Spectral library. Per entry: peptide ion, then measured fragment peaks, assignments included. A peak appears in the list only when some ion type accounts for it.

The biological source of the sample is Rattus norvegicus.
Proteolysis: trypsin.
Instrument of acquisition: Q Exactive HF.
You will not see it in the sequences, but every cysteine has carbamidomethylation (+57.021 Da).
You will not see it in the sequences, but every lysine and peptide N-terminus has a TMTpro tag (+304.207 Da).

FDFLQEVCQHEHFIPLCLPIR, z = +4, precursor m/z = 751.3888
110.071 10 immonium H
120.081 33 immonium F
175.119 4 y1
183.149 7 internal IP-28
211.144 3 internal IP
258.108 5 internal QE
267.109 2 internal HE
368.229 5 y3-17
371.175 4 internal PLC
385.256 7 y3
452.283 4 b1
484.259 2 internal IPLC
498.340 5 y4
567.310 38 b2
658.370 17 y5
686.384 8 a3
714.378 66 b3
771.454 11 y6
799.467 4 a4
827.462 29 b4
851.480 3 y7-17
868.507 100 y7
955.521 7 b5
981.591 12 y8
1084.564 9 b6
1128.660 13 y9
1183.633 4 b7
1265.720 17 y10
1394.762 9 y11
1531.821 7 y12
1580.785 2 a10
1608.780 4 b10
1642.862 3 y13-17
1709.825 3 a11
1720.797 4 b11-17
1737.822 17 b11
1819.909 10 y14
1846.887 14 a12
1857.856 5 b12-17
1874.885 18 b12
1918.977 11 y15
1993.952 9 a13
2021.948 8 b13
2030.008 4 y16-18
2048.021 12 y16
2135.037 3 b14
2159.057 15 y17-17
2176.079 6 y17
P(correct): 99%

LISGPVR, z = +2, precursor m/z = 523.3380
112.087 2 immonium R-17
158.092 3 y1-17
175.119 19 y1
257.160 2 y2-17
305.214 2 cleaved tag
354.213 7 y3-17
371.241 2 y3
390.303 3 a1
411.235 6 y4-17
418.298 10 b1
428.262 3 y4
498.267 4 y5-17
515.294 4 y5
531.383 7 b2
600.403 1 b3-18
611.351 2 y6-17
618.414 5 b3
628.377 6 y6
657.425 3 b4-18
675.436 23 b4
1045.668 100 precursor
P(correct): 99%

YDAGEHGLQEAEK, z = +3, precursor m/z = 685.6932
110.071 72 immonium H
195.087 7 internal HG
305.214 7 cleaved tag
451.320 26 y1
468.277 6 b1
562.352 4 y2-18
580.362 23 y2
651.399 38 y3
654.341 9 b3
711.363 18 b4
762.431 7 y4-18
780.442 35 y4
812.411 17 a5
840.405 100 b5
890.489 6 y5-18
891.474 15 y5-17
908.500 24 y5
949.468 10 a6
959.454 5 b6-18
977.464 59 b6
1006.490 6 a7
1016.475 5 b7-18
1021.585 9 y6
1034.485 100 b7
1061.583 3 y7-17
1078.606 23 y7
1119.574 18 a8
1147.569 26 b8
1215.665 13 y8
1247.633 6 a9
1257.617 3 b9-18
1275.628 26 b9
1376.676 4 a10
1386.652 4 b10-18
1404.671 22 b10
1454.762 3 y11-18
1472.767 6 y11
1475.707 9 b11
1604.749 6 b12
2055.060 22 precursor
P(correct): 99%

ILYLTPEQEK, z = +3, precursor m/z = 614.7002
136.076 25 immonium Y
199.108 23 internal TP
215.139 3 internal LT
227.103 24 internal PE
240.098 5 internal EQ-18
258.108 4 internal EQ
281.679 2 y2-18(2+)
305.214 12 cleaved tag
345.709 10 y3-18(2+)
354.715 2 y3(2+)
355.161 13 internal PEQ
390.303 14 a1
418.298 38 b1
451.320 51 y1
458.756 3 y5-18(2+)
484.204 4 internal PEQE
503.387 2 a2
531.382 61 b2
562.351 7 y2-18
580.362 38 y2
666.451 13 a3
690.412 3 y3-18
691.394 19 y3-17
694.446 100 b3
708.421 32 y3
779.535 7 a4
807.529 52 b4
819.452 7 y4-18
820.437 4 y4-17
837.463 19 y4
880.581 4 a5
890.566 11 b5-18
908.577 28 b5
917.489 7 y5-17
934.516 52 y5
1035.563 4 y6
P(correct): 99%